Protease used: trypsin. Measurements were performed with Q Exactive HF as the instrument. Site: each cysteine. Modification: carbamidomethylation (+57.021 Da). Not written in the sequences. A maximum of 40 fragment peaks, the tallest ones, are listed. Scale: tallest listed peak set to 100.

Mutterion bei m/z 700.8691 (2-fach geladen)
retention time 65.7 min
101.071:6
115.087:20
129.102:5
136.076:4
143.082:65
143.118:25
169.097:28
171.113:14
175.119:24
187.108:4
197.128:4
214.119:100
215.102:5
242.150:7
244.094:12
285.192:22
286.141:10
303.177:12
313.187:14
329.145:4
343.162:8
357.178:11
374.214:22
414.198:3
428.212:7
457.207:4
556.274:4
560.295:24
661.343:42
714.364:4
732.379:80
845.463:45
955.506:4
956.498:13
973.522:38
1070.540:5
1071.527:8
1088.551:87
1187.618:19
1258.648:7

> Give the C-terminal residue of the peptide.
The residue is arginine (R).

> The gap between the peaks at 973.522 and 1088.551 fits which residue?
Subtraction gives 115.029, which matches the residue mass of aspartate (D) (115.027).

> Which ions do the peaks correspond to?
  175.119 y1+ +R
  303.177 y2+ +Q
  374.214 y3+ +A
  560.295 y4+ +W
  661.343 y5+ +T
  732.379 y6+ +A
  845.463 y7+ +L
  973.522 y8+ +Q
  1088.551 y9+ +D
  1187.618 y10+ +V
  1258.648 y11+ +A
  143.082 b2+ +AA
  214.119 b3+ +A
  313.187 b4+ +V
  428.212 b5+ +D
  556.274 b6+ +Q
  714.364 y6-H2O+
  955.506 y8-H2O+
  956.498 y8-NH3+
  1070.540 y9-H2O+
  1071.527 y9-NH3+
  115.087 a2+
  285.192 a4+
  143.118 internal AV-CO
  171.113 internal AV
  187.108 internal VD-CO
  215.102 internal VD
  242.150 internal QL
  244.094 internal DQ
  286.141 internal AVD
  343.162 internal VDQ
  357.178 internal DQL
  414.198 internal AVDQ
  101.071 immonium Q

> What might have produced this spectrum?
- AAAVDQLATWAQR | 99%